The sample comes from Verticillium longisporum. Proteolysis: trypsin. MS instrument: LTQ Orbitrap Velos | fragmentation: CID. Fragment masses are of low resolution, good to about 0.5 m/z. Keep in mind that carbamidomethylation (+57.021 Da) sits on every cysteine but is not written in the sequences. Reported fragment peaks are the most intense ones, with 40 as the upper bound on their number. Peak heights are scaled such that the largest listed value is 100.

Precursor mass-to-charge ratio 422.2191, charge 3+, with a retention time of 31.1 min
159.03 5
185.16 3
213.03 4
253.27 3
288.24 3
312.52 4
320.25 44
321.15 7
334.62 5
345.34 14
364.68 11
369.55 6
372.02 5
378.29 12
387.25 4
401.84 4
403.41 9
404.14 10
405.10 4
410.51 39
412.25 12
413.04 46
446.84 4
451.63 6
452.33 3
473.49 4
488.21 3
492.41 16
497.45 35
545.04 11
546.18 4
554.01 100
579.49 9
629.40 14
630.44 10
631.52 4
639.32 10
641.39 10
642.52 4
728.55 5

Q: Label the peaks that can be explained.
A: 288.24 = y2 +IR; 345.34 = y3 +G; 492.41 = y4 +F; 579.49 = y5 +S; 372.02 = y6^2 +Y; 497.45 = y8^2 +NH; 554.01 = y9^2 +I; 403.41 = y10^3 +T; 159.03 = b2 +GT; 387.25 = b7^2; 545.04 = y9-18^2; 378.29 = b7-18^2

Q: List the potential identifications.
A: GTINHYSFGIR (secure, 99%)

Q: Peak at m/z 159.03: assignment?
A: At m/z 159.03 the ion is b2, which denotes the first 2 residues (GT), charge 1+.

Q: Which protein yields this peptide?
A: Ribosome biogenesis protein NSA2 homolog (BN1723_010278, A0A0G4KWV8), residues 142 to 152 (not unique: other genes encoding it, 3).

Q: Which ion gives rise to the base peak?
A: The ion observed at m/z 554.01 is y9^2. It represents the last 9 residues (INHYSFGIR), charge 2+.

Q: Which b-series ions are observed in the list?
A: b2 and b7.